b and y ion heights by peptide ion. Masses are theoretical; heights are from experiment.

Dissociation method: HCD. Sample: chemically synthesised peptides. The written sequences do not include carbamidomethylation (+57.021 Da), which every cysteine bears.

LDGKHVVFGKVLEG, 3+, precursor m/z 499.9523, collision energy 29
205.082	10	y2
229.118	32	b2
276.150	6	b5(2+)
318.166	7	y3
325.685	29	b6(2+)
375.213	40	y7(2+)
375.219	40	b7(2+)
414.235	8	b4
417.234	5	y4
424.747	2	y8(2+)
448.753	5	b8(2+)
541.311	14	b10(2+)
542.811	22	y10(2+)
551.294	23	b5
590.846	31	b11(2+)
602.351	41	y6
606.859	4	y11(2+)
635.369	51	y12(2+)
647.388	14	b12(2+)
650.362	51	b6
692.883	100	y13(2+)
711.909	3	b13(2+)
749.419	94	y7
749.430	94	b7
848.488	28	y8
896.499	2	b8
947.556	8	y9
953.520	2	b9
1084.615	5	y10
1180.684	2	b11

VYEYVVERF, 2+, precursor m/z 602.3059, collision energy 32
166.086	3	y1
263.139	38	b2
322.187	9	y2
392.182	18	b3
451.230	11	y3
550.298	36	y4
555.245	3	b4
649.367	41	y5
812.430	72	y6
941.473	100	y7
1104.536	22	y8

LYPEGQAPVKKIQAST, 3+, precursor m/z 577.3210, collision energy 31
120.066	3	y1
207.098	3	y2
277.155	17	b2
278.135	1	y3
388.237	1	y7(2+)
406.193	2	y4
486.298	3	y9(2+)
519.277	1	y5
521.816	1	y10(2+)
585.846	1	y11(2+)
606.343	1	b11(2+)
614.356	17	y12(2+)
647.372	2	y6
678.878	15	y13(2+)
727.404	100	y14(2+)
775.467	2	y7
808.936	2	y15(2+)
874.536	1	y8
971.588	8	y9
1042.625	2	y10
1227.706	1	y12

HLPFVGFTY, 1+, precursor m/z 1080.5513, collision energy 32
251.150	97	b2
283.129	19	y2
430.197	4	y3
495.271	15	b4
586.287	16	y5
594.340	16	b5
651.361	9	b6
798.430	10	b7
830.408	100	y7
899.477	7	b8
943.492	9	y8

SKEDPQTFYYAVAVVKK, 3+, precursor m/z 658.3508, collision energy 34
147.113	100	y1
216.134	11	b2
275.208	25	y2
343.161	13	b6(2+)
374.276	16	y3
393.685	7	b7(2+)
460.204	23	b4
473.345	14	y4
520.811	5	y9(2+)
544.382	25	y5
548.751	7	b9(2+)
643.450	18	y6
685.315	11	b6
714.487	39	y7
757.424	10	y13(2+)
877.551	26	y8
933.431	19	b8
1040.614	21	y9
1096.495	18	b9

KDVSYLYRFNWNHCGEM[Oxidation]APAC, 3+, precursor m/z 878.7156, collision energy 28
179.048	100	y1
244.129	8	b2
250.086	13	y2
347.138	68	y3
418.175	16	y4
862.421	9	b13(2+)
869.440	10	b7
942.436	6	b14(2+)
1035.468	21	b16(2+)
1108.986	20	b17(2+)
1144.504	40	b18(2+)
1228.549	13	b20(2+)
1253.522	8	y20(2+)

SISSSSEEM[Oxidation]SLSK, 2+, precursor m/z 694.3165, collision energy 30
147.113	15	y1
201.123	71	b2
234.145	21	y2
288.155	22	b3
347.229	4	y3
434.261	10	y4
507.226	8	y9(2+)
549.251	4	b6
550.742	5	y10(2+)
581.296	12	y5
678.294	4	b7
710.339	15	y6
839.382	19	y7
926.414	32	y8
1013.446	38	y9
1100.478	26	y10
1187.510	100	y11

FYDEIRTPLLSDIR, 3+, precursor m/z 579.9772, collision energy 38
175.119	13	y1
288.203	100	y2
311.139	3	b2
403.230	1	y3
407.245	1	y7(2+)
426.166	2	b3
490.262	5	y4
535.819	2	y9(2+)
555.209	1	b4
592.362	12	y10(2+)
603.346	6	y5
656.883	10	y11(2+)
714.396	28	y12(2+)
716.430	2	y6
795.928	16	y13(2+)
813.483	9	y7
824.394	1	b6
914.531	5	y8
925.441	1	b7
1135.578	1	b9

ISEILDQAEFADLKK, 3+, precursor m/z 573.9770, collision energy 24
147.113	6	y1
201.123	37	b2
275.208	2	y2
330.166	12	b3
361.216	1	y6(2+)
388.292	3	y3
425.737	1	y7(2+)
443.250	8	b4
461.256	3	y8(2+)
525.285	4	y9(2+)
582.798	14	y10(2+)
639.340	38	y11(2+)
671.361	5	b6
695.882	27	y12(2+)
721.424	5	y6
760.404	69	y13(2+)
787.409	2	b14(2+)
803.920	100	y14(2+)
850.467	5	y7
921.504	4	y8
1164.589	2	y10
1277.674	2	y11

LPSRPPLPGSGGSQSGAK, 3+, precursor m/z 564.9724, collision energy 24
147.113	1	y1
211.144	6	b2
275.171	1	y3
276.169	1	b5(2+)
298.176	1	b3
324.695	9	b6(2+)
346.172	1	y8(2+)
362.203	1	y4
381.237	19	b7(2+)
389.688	3	y9(2+)
429.763	4	b8(2+)
454.277	2	b4
458.274	4	b9(2+)
466.725	100	y11(2+)
490.262	1	y5
501.790	5	b10(2+)
530.301	2	b11(2+)
551.330	2	b5
558.812	1	b12(2+)
577.294	2	y6
602.328	1	b13(2+)
620.320	3	y14(2+)
634.315	4	y7
648.383	8	b6
691.337	8	y8
698.371	2	y15(2+)
709.873	1	b15(2+)
738.384	1	b16(2+)
741.887	43	y16(2+)
761.467	45	b7
773.902	1	b17(2+)
778.369	7	y9
790.413	65	y17(2+)
835.390	12	y10
915.541	2	b9
932.443	19	y11
1002.573	1	b10
1045.527	1	y12

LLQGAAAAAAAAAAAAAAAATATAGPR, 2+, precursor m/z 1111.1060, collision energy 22
175.119	7	y1
272.172	7	y2
329.193	31	y3
400.230	20	y4
501.278	23	y5
554.330	7	b6
572.315	21	y6
673.363	49	y7
696.404	18	b8
744.400	59	y8
767.441	29	b9
815.437	72	y9
838.478	47	b10
886.474	76	y10
909.515	51	b11
957.511	84	y11
980.552	58	b12
1028.548	100	y12
1051.589	72	b13
1099.585	88	y13
1122.627	72	b14
1170.623	65	y14
1193.664	83	b15
1241.660	56	y15
1264.701	67	b16
1312.697	41	y16
1335.738	55	b17
1383.734	29	y17
1406.775	26	b18
1454.771	31	y18
1477.812	26	b19
1525.808	23	y19
1548.849	26	b20

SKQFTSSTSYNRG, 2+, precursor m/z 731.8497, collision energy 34
216.134	65	b2
232.140	3	y2
344.193	45	b3
346.183	7	y3
491.261	12	b4
509.247	7	y4
592.309	5	b5
596.279	17	y5
688.334	6	y12(2+)
694.334	3	b12(2+)
697.326	21	y6
766.373	2	b7
784.358	35	y7
871.390	65	y8
972.438	95	y9
1119.506	100	y10
1231.559	8	b11
1247.565	70	y11

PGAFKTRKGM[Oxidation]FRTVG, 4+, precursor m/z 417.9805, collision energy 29
155.081	6	b2
175.108	2	y2
226.119	7	b3
373.187	2	b4
390.213	2	y10(3+)
432.257	2	y4
432.912	3	y11(3+)
465.256	4	b12(3+)
472.277	3	b9(2+)
481.934	17	y12(3+)
498.938	5	b13(3+)
505.614	16	y13(3+)
524.621	100	y14(3+)
531.961	5	b14(3+)
534.293	4	y9(2+)
579.325	7	y5
584.816	20	y10(2+)
648.864	18	y11(2+)
722.398	12	y12(2+)

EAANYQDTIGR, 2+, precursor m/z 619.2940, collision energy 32
175.119	12	y1
201.087	38	b2
232.140	49	y2
272.124	10	b3
345.182	1	y6(2+)
345.224	21	y3
386.167	6	b4
426.714	5	y7(2+)
446.272	61	y4
483.736	2	y8(2+)
519.254	1	y9(2+)
549.230	4	b5
554.773	1	y10(2+)
561.299	95	y5
677.289	1	b6
689.358	100	y6
852.421	69	y7
966.464	45	y8
1037.501	34	y9
1108.538	2	y10